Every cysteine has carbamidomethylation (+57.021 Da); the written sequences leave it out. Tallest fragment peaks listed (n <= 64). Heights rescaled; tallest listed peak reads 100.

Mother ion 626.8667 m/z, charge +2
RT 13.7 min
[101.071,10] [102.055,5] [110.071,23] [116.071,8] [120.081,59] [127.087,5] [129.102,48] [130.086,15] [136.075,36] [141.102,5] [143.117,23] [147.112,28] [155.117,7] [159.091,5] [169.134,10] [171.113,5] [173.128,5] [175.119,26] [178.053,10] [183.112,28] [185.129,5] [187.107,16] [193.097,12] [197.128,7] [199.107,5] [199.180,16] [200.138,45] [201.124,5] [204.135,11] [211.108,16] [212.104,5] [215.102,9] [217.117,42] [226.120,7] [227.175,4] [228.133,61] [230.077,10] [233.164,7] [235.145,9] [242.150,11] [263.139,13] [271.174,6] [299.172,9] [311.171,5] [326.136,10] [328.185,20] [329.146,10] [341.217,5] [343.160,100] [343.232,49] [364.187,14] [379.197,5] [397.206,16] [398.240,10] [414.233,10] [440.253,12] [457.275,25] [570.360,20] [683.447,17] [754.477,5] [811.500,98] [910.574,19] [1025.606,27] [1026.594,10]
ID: LNDVGAIINPVK, probability 99%
Modified residues: none; Theoretical neutral mass: 1251.7187 Da; Precursor mass error: +0.1 ppm; Intensity explained: 60%; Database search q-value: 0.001; From protein: PH domain-containing protein DDB_G0274775 (DDB_G0274775, Q86IV4); Neutral mass: 1251.719 Da; Stretches of unproven order: L1-N2, P10-V11
Annotation: y1 147.112, y3 343.232, y4 457.275, y5 570.360, y6 683.447, y7 754.477, y8 811.500, y9 910.574, y10 1025.606, b2 228.133, b3 343.160, y1-H2O 129.102, y1-NH3 130.086, y4-NH3 440.253, b2-NH3 211.108, b3-NH3 326.136, a2 200.138, int(PV-CO) 169.134, int(AI) 185.129, int(DV-CO) 187.107, int(PV) 197.128, int(II-CO) 199.180, int(NP) 212.104, int(DV) 215.102, int(II) 227.175, int(ND) 230.077, int(GAI) 242.150, int(NPV) 311.171, int(NDV) 329.146, int(IIN) 341.217

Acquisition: The study's record names Dictyostelium discoideum and Salmonella enterica subsp. enterica serovar Typhimurium str. 14028S. The study asks how the Salmonella Typhimurium effectors SopB and SifA remodel the Salmonella-containing vacuole in the amoeba Dictyostelium discoideum. Fractions enriched in the vacuoles were isolated from amoebae infected with wild-type, sopB or sifA bacteria and analysed by gel-fractionated shotgun proteomics. The sample: fraction: gel slice 6. Digestion was done with trypsin. Measured on Q Exactive (HCD).